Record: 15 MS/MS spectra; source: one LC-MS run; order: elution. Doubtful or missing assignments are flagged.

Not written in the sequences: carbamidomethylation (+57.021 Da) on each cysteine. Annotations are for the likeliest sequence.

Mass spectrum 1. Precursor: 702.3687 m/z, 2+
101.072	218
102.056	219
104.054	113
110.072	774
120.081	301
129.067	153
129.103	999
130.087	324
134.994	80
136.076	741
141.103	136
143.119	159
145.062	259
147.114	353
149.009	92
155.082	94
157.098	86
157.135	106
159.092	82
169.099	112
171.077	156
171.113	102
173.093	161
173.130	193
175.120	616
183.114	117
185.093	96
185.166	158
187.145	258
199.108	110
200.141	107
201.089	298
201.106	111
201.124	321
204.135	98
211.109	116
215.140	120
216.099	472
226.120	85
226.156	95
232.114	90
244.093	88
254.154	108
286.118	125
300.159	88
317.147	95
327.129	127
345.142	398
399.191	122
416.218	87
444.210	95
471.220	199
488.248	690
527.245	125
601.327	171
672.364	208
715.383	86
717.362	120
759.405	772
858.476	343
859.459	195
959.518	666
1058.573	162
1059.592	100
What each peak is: 175.120 y1 +R | 488.248 y4 +PSE | 601.327 y5 +I | 672.364 y6 +A | 759.405 y7 +S | 858.476 y8 +V | 959.518 y9 +T | 145.062 b2 +SG | 216.099 b3 +A | 345.142 b4 +E | 444.210 b5 +V | 471.220 y4-NH3 | 327.129 b4-H2O | 527.245 b6-H2O | 317.147 a4 | 416.218 a5 | 300.159 internal-AEV | 102.056 imm E
Ranking: {"SGAEVTVSAIPSER isolated at M+1": "very strong"}
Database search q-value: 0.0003
Neutral mass: 1402.723 Da (M+1 peak)

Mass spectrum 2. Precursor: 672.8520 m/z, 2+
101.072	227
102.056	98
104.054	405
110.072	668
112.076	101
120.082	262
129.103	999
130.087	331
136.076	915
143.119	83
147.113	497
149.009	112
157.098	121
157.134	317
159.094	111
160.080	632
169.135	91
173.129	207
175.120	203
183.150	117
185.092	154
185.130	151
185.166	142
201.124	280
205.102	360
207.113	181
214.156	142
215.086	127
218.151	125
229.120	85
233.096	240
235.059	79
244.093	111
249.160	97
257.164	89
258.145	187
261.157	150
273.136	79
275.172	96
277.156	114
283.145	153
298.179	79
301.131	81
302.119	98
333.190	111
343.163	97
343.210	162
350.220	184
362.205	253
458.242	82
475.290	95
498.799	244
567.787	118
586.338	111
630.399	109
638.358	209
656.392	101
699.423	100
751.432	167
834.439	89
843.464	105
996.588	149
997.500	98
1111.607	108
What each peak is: 147.113 y1 +K | 261.157 y2 +N | 362.205 y3 +T | 475.290 y4 +I | 638.358 y5 +Y | 751.432 y6 +I | 1111.607 y10 | 233.096 b2 +MT | 129.103 y1-H2O | 130.087 y1-NH3 | 215.086 b2-H2O | 302.119 b3-H2O | 205.102 a2 | 104.054 imm M | 136.076 imm Y
Ranking: {"MTSSSVIYITNK isolated at M+1": "very strong"}
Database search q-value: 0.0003
Neutral mass: 1343.689 Da (M+1 peak)

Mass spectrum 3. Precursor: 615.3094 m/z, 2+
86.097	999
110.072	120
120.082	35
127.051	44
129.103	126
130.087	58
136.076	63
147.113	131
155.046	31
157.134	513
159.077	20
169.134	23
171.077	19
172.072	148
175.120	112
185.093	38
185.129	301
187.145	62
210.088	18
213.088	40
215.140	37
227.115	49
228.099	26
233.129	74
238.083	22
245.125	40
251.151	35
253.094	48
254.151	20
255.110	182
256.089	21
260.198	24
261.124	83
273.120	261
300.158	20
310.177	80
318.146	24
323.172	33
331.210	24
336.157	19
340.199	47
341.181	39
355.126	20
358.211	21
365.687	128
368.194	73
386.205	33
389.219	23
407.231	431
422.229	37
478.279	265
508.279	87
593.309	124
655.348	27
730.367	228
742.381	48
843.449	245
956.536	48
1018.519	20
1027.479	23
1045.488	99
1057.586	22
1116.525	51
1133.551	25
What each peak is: 147.113 y1 +K | 310.177 y2 +Y | 407.231 y3 +P | 508.279 y4 +T | 655.348 y5 +F | 742.381 y6 +S | 1045.488 y9 +SST(+27.99) | 1116.525 y10 +A | 185.129 b2 +LA | 129.103 y1-H2O | 130.087 y1-NH3 | 389.219 y3-H2O | 1027.479 y9-H2O | 254.151 b3-H2O | 341.181 b4-H2O | 157.134 a2 | 159.077 internal-AS | 233.129 internal-PY-CO | 261.124 internal-PY | 318.146 internal-SFT-H2O | 336.157 internal-SFT | 86.097 imm L/I | 120.082 imm F | 136.076 imm Y
Ranking: {"LASST(+27.99)SFTPYK": "weak", "LASS(+27.99)TSFTPYK": "very weak", "LAS(+27.99)STSFTPYK": "very weak"}
These differ only in where the modification sits.
Neutral mass: 1228.604 Da

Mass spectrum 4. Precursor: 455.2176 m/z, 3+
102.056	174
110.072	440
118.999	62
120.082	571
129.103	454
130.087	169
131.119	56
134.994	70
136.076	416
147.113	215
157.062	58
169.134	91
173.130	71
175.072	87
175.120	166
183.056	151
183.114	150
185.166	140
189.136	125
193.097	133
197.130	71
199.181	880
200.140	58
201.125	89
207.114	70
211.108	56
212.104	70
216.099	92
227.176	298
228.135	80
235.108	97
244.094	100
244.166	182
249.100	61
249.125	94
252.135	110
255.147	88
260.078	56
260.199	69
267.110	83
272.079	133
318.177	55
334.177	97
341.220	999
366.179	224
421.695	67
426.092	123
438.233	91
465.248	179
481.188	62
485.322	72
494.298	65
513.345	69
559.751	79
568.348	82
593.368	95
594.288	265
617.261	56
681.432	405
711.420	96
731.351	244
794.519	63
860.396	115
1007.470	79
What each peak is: 175.120 y1 +R | 318.177 y2 +E(+14.02) | 465.248 y3 +F | 594.288 y4 +E | 731.351 y5 +H | 366.179 y5++ | 860.396 y6 +E | 1007.470 y7 +F | 228.135 b2 +LN | 421.695 y6-H2O++ | 559.751 y8-H2O++ | 617.261 y9-NH3++ | 211.108 b2-NH3 | 200.140 a2 | 102.056 imm E | 110.072 imm H | 120.082 imm F
Ranking: {"LNEFEHEFE(+14.02)R": "moderate", "LNEFEHEFER(+14.02)": "very weak"}
These differ only in where the modification sits.
Neutral mass: 1362.631 Da

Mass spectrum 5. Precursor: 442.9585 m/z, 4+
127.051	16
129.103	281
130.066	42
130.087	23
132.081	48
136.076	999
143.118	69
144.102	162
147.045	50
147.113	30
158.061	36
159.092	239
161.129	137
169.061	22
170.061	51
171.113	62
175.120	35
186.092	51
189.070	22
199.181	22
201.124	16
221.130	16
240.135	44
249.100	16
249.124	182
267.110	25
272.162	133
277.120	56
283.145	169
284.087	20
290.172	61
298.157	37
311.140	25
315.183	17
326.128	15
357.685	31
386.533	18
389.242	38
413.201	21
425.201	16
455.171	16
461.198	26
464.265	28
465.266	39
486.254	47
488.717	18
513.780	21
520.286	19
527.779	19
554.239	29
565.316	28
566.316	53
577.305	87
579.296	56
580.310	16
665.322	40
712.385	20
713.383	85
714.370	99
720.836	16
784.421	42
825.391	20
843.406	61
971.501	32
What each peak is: 147.113 y1 +K | 290.172 y2 +E(+14.02) | 389.242 y3 +V | 520.286 y4 +M | 577.305 y5 +G | 714.370 y6 +H | 357.685 y6++ | 843.406 y7 +E | 971.501 y8 +K | 486.254 y8++ | 579.296 y9++ +W | 386.533 y9+++ | 665.322 y11++ +GD | 311.140 b2 +YF | 129.103 y1-H2O | 130.087 y1-NH3 | 272.162 y2-H2O | 825.391 y7-H2O | 413.201 y7-H2O++ | 720.836 y12-H2O++ | 283.145 a2 | 189.070 internal-GM | 249.100 internal-EH-H2O | 249.124 internal-FE-CO | 267.110 internal-EH | 277.120 internal-FE | 315.183 internal-WK | 326.128 internal-HGM | 425.201 internal-HGMV | 455.171 internal-EHGM | 136.076 imm Y | 159.092 imm W
Ranking: {"YFEGDWKEHGMVE(+14.02)K": "strong", "YFEGDWKEHGMVEK(+14.02)": "very weak"}
These differ only in where the modification sits.
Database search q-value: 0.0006
Neutral mass: 1767.805 Da

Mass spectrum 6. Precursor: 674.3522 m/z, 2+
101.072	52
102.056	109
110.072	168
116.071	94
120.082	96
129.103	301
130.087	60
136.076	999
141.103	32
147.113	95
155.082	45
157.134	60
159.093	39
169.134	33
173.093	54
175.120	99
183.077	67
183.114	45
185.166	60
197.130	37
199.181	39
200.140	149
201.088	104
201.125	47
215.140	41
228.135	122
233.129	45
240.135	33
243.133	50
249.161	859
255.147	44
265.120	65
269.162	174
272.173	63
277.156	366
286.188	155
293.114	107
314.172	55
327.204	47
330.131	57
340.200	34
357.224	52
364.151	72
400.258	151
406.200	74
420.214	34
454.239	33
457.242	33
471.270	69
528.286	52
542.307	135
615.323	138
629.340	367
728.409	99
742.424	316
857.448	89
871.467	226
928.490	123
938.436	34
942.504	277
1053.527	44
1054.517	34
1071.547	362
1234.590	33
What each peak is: -
Ranking: unassigned
Neutral mass: 1346.690 Da

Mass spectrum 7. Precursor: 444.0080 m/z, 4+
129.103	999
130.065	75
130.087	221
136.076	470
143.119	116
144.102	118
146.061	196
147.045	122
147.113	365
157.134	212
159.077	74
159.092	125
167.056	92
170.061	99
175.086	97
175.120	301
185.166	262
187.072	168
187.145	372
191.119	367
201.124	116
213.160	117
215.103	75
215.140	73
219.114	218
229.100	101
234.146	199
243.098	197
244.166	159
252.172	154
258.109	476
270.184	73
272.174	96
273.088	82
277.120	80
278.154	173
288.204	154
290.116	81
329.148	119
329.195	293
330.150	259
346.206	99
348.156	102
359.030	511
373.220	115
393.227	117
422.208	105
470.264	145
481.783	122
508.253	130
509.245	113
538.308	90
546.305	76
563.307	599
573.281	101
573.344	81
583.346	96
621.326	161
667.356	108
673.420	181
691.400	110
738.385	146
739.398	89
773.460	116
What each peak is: 175.120 y1 +R | 329.195 y3 +PG | 563.307 y5 +PH | 691.400 y6 +K | 346.206 y6++ | 481.783 y9++ +TGI | 546.305 y10++ +E | 270.184 b2 +K(+27.99)L | 470.264 b4 +EA | 583.346 b5 +I | 252.172 b2-H2O | 129.103 a1
Ranking: {"K(+27.99)LEAIVETGIKPHPGR": "weak", "(+27.99)-KLEAIVETGIKPHPGR": "very weak"}
These differ only in where the modification sits.
Neutral mass: 1772.003 Da

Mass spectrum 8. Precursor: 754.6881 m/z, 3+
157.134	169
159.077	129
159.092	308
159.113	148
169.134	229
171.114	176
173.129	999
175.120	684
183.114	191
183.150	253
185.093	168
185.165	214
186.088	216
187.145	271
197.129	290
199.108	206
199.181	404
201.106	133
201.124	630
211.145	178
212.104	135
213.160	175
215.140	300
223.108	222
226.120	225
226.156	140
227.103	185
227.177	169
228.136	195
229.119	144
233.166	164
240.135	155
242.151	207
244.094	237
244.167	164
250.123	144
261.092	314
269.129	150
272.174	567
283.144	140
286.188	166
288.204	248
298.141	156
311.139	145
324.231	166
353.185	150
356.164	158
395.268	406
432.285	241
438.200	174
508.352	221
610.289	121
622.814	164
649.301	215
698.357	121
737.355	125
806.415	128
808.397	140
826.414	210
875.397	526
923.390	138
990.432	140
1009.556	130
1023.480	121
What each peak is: 649.301 y6 | 875.397 y8 +PE | 438.200 y8++ | 990.432 y9 +D | 242.151 b2 +QL | 698.357 b7 | 826.414 b8 +Q | 201.124 y2-NH3 | 353.185 b3-NH3 | 610.289 b6-NH3 | 808.397 b8-H2O
Ranking: {"QLQEAGAQIN(+0.98)AFDPEAMDNAK": "moderate", "QLQEAGAQINAFDPEAMDNAK isolated at M+1": "very weak"}
A deamidated peptide is hard to tell from a heavier isotope of the unmodified one.
Neutral mass: 2261.042 Da

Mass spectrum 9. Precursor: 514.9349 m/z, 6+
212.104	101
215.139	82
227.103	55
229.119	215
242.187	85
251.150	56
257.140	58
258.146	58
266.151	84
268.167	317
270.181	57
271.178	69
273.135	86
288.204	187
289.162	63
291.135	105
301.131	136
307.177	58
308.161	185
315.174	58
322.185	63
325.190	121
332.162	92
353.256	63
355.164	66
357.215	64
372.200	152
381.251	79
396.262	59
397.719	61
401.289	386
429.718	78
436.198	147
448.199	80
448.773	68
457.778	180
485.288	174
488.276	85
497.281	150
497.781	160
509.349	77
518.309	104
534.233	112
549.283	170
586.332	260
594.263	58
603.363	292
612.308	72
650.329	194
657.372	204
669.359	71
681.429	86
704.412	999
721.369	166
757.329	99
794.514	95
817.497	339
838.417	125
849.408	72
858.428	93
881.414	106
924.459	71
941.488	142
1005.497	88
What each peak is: 289.162 y2 +NR | 436.198 y3 +M(+15.99) | 549.283 y4 +L | 650.329 y5 +T | 721.369 y6 +A | 858.428 y7 +H | 429.718 y7++ | 1005.497 y8 +F | 881.414 y15++ | 229.119 b2 +DI | 372.200 y3-CH4SO | 485.288 y4-CH4SO | 586.332 y5-CH4SO | 657.372 y6-CH4SO | 397.719 y7-CH4SO++ | 849.408 y15-CH4SO++
Ranking: {"DIATIKPVAIHYGEGVNHYFHATLM(+15.99)NR isolated at M+1": "strong"}
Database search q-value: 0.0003
Neutral mass: 3083.566 Da (M+1 peak)

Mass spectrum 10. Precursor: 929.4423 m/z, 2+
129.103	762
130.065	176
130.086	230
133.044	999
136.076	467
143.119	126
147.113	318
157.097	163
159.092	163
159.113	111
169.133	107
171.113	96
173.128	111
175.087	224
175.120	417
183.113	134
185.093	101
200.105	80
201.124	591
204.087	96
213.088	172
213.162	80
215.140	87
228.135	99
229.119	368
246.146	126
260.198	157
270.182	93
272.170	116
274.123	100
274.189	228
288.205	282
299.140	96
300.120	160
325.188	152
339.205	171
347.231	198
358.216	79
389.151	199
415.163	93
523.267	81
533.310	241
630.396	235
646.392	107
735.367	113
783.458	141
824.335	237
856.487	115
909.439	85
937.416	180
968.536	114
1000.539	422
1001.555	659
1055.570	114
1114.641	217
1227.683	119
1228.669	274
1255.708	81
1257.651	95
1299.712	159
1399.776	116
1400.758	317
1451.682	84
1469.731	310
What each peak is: 147.113 y1 +K | 260.198 y2 +L | 347.231 y3 +S | 533.310 y4 +W | 646.392 y5 +I | 783.458 y6 +H | 968.536 y8 +GQ | 1055.570 y9 +S | 1257.651 y10 +W(+15.99) | 1469.731 y12 +PD | 735.367 y12++ | 229.119 b2 +DL | 389.151 b3 +C | 129.103 y1-H2O | 130.086 y1-NH3 | 201.124 a2 | 415.163 internal-PDW(+15.99) | 133.044 imm C(cam) | 159.092 imm W
Ranking: {"DLCPDW(+15.99)SGQHIWSLK": "strong"}
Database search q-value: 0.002
Neutral mass: 1856.870 Da

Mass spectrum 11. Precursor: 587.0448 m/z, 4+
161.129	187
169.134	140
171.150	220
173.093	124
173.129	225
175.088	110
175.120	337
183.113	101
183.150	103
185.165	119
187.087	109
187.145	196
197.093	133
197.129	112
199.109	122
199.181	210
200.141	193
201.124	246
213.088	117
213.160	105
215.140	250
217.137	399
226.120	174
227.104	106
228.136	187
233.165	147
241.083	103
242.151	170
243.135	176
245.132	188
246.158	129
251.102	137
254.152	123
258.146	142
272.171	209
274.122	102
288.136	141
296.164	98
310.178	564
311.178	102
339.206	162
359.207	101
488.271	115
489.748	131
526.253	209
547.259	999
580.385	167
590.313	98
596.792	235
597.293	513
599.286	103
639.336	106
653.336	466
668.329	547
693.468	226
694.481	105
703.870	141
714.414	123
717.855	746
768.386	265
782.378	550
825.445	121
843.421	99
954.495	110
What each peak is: 310.178 y2 +YK | 526.253 y4 +TD | 597.293 y5 +A | 668.329 y6 +A | 489.748 b7++ | 547.259 b8++ +D | 596.792 b9++ +V | 653.336 b10++ +L | 717.855 b11++ +E | 782.378 b12++ +E
Ranking: {"FRERPYEDVLEELAATDYK isolated at M+1": "very strong"}
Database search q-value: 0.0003
Neutral mass: 2344.150 Da (M+1 peak)

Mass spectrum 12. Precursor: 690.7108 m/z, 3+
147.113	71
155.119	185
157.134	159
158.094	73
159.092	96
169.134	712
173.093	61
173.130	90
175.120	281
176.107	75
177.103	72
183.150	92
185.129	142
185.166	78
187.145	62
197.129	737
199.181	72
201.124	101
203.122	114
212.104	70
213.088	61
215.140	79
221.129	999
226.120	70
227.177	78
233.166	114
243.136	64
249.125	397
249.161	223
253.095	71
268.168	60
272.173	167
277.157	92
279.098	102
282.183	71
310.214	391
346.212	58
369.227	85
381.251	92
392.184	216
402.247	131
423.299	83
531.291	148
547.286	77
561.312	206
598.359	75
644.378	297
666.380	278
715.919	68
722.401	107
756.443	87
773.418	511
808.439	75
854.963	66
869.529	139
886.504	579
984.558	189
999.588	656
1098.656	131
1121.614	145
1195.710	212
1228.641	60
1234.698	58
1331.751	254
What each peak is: 175.120 y1 +R | 756.443 y5 | 869.529 y6 +L | 984.558 y7 +D | 1121.614 y8 +H | 561.312 y8++ | 1234.698 y9 +L | 1331.751 y10 +P | 666.380 y10++ | 715.919 y11++ +V | 854.963 y13++ +YD | 249.125 b2 +TF | 158.094 y1-NH3 | 221.129 a2 | 310.214 internal-VPL | 392.184 internal-LYD
Ranking: {"TFLYDVPLHDLYYLK(+14.02)R": "strong"}
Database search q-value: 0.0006
Neutral mass: 2069.111 Da

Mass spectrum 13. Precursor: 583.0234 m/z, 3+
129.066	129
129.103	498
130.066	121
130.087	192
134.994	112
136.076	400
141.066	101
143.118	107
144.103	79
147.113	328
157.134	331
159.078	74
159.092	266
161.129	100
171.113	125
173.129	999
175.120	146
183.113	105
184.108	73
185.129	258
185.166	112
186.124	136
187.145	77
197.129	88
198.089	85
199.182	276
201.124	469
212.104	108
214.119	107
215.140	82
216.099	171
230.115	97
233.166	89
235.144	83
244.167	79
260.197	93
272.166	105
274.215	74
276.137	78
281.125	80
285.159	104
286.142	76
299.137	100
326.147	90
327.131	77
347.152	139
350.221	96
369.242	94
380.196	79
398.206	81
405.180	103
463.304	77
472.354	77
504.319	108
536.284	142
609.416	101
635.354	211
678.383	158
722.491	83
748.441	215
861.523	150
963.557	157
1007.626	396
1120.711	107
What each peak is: 147.113 y1 +K | 260.197 y2 +I | 187.145 y3++ +I | 472.354 y4 +V | 609.416 y5 +H | 722.491 y6 +L | 1007.626 y9 +N(+0.98)GL | 504.319 y9++ | 1120.711 y10 +I | 129.066 b2 +AG | 230.115 b3 +T | 129.103 y1-H2O | 130.087 y1-NH3 | 212.104 b3-H2O | 326.147 b4-H2O | 327.131 b4-NH3 | 285.159 internal-NVA | 286.142 internal-IN(+0.98)G | 350.221 internal-LHV | 463.304 internal-LLHV
Ranking: {"AGTNVALIN(+0.98)GLLHVIIK": "strong"}
Neutral mass: 1746.048 Da

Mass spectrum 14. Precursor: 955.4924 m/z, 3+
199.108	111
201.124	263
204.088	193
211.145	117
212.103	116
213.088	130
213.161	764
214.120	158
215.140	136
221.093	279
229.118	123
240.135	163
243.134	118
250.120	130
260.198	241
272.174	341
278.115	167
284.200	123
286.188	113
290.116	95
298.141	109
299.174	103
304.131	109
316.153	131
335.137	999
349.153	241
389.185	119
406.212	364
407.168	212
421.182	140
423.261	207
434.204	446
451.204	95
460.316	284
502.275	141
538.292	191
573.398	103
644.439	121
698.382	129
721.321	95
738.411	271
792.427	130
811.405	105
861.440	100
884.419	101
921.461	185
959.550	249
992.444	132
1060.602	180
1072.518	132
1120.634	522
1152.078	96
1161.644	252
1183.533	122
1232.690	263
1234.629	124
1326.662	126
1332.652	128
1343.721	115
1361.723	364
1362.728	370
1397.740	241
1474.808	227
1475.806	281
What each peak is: 260.198 y2 +IK | 423.261 y3 +Y | 538.292 y4 +D | 738.411 y6 +SL | 1120.634 y10 | 1397.740 y13 +GGY | 1152.078 y21++ | 213.161 b2 +VI | 284.200 b3 +A | 278.115 internal-GGY | 298.141 internal-DSL-H2O | 299.174 internal-IAN | 316.153 internal-DSL | 349.153 internal-ANY | 406.212 internal-KGGY
Ranking: {"VIANYFDSLGEEKGGYPTALSLDYIK isolated at M+1": "strong"}
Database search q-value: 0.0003
Neutral mass: 2863.455 Da (M+1 peak)

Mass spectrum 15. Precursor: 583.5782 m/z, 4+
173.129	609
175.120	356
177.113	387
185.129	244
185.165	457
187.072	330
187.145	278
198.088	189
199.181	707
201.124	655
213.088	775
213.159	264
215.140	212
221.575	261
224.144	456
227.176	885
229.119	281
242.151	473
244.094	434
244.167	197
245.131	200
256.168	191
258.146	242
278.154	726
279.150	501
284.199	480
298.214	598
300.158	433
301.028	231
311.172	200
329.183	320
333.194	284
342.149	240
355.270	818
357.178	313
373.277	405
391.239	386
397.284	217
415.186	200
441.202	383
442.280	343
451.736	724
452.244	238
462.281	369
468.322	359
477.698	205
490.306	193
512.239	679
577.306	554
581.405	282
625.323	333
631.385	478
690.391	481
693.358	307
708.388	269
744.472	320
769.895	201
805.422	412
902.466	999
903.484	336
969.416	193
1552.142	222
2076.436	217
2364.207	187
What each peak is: 278.154 y2 +MK | 391.239 y3 +I | 462.281 y4 +A | 577.306 y5 +D | 690.391 y6 +L | 805.422 y7 +D | 902.466 y8 +P | 451.736 y8++ | 227.176 b2 +IL | 298.214 b3 +A | 397.284 b4 +V | 581.405 b6 +LA | 744.472 b7 +Y | 199.181 a2 | 244.094 internal-GGE | 258.146 internal-SLG | 284.199 internal-LAV | 300.158 internal-LDA | 311.172 internal-LQS-H2O | 329.183 internal-LQS | 357.178 internal-LGGE | 415.186 internal-DLDA | 441.202 internal-PDLD | 512.239 internal-PDLDA | 625.323 internal-PDLDAI
Ranking: {"ILAVLAYLQSLGGEPDLDAIMK isolated at M+1": "very strong"}
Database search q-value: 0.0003
Neutral mass: 2330.284 Da (M+1 peak)

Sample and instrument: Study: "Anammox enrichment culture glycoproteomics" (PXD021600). The study covers Candidatus Kuenenia stuttgartensis and Candidatus Brocadia sapporoensis. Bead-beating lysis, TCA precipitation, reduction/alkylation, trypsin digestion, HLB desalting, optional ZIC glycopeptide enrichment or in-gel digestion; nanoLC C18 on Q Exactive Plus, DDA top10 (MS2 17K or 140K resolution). The sample: material: enrichment culture biomass. Protein cleavage by trypsin. MS/MS fragmentation: HCD.